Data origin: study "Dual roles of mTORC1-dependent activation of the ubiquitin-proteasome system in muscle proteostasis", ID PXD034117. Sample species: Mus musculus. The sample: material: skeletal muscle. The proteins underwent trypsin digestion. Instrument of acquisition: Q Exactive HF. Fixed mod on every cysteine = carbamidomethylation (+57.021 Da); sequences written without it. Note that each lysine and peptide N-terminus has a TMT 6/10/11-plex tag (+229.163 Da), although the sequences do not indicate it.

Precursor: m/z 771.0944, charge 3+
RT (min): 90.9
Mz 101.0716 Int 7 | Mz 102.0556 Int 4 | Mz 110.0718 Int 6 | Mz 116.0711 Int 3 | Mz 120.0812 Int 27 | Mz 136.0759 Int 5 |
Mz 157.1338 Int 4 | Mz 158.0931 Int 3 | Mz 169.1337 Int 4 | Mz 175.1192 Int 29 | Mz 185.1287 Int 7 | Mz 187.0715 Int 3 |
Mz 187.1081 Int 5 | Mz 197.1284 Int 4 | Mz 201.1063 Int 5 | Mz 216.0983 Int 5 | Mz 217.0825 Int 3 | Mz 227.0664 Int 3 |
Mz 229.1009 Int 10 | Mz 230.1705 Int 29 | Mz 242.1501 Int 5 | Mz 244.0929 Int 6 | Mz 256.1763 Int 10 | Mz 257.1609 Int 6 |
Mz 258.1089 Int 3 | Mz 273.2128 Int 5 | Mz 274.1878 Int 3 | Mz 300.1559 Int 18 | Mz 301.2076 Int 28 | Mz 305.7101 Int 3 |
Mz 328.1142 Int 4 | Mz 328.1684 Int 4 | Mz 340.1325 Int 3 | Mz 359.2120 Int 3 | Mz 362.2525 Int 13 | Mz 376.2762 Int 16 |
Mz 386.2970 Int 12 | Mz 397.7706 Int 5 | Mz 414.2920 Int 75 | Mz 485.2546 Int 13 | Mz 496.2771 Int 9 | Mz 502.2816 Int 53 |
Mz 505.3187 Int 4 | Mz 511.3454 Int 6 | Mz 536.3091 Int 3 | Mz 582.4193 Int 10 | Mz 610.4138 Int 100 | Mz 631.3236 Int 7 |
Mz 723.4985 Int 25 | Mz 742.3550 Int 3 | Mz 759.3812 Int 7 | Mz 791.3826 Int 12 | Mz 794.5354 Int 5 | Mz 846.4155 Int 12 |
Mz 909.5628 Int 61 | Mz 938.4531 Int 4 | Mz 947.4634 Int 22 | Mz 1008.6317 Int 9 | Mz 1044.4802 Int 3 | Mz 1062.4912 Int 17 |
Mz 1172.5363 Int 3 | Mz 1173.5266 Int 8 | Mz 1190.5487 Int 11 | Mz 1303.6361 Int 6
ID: AIPVLADVLQDTSQEPMVR
How sure: 99%
Modified residues: only the fixed ones | Calculated monoisotopic mass: 2310.2456 Da | Intensity explained: 85% | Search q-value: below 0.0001 | Protein match: Deoxyhypusine hydroxylase (Dohh, Q99LN9) | Position in protein: 70-88 | Species: Mus musculus | Neutral mass: 2310.261 Da | Order not shown by the fragments: P16-M17
Ion assignments: 101.07 [imm. Q] | 102.06 [imm. E] | 157.13 [LA-CO internal] | 158.09 [y1-NH3+] | 169.13 [PV-CO internal] | 175.12 [y1+] | 185.13 [LA internal] | 187.07 [AD internal] | 197.13 [PV internal] | 201.11 [PM-CO internal] | 216.10 [SQ internal] | 217.08 [DT internal] | 229.10 [PM internal] | 230.17 [intact tag] | 242.15 [LQ internal] | 244.09 [QD internal] | 256.18 [y2-H2O+] | 257.16 [y2-NH3+] | 258.11 [QE internal] | 273.21 [a1+] | 274.19 [y2+] | 300.16 [LAD internal] | 301.21 [b1+] | 328.17 [PMV internal] | 386.30 [a2+] | 414.29 [b2+] | 485.25 [y4-NH3+] | 496.28 [PVLAD internal] | 502.28 [y4+] | 511.35 [b3+] | 582.42 [a4+] | 610.41 [b4+] | 631.32 [y5+] | 723.50 [b5+] | 742.36 [y6-NH3+] | 759.38 [y6+] | 794.54 [b6+] | 846.42 [y7+] | 909.56 [b7+] | 947.46 [y8+] | 1008.63 [b8+] | 1044.48 [y9-H2O+] | 1062.49 [y9+] | 1172.54 [y10-H2O+] | 1173.53 [y10-NH3+] | 1190.55 [y10+] | 1303.64 [y11+]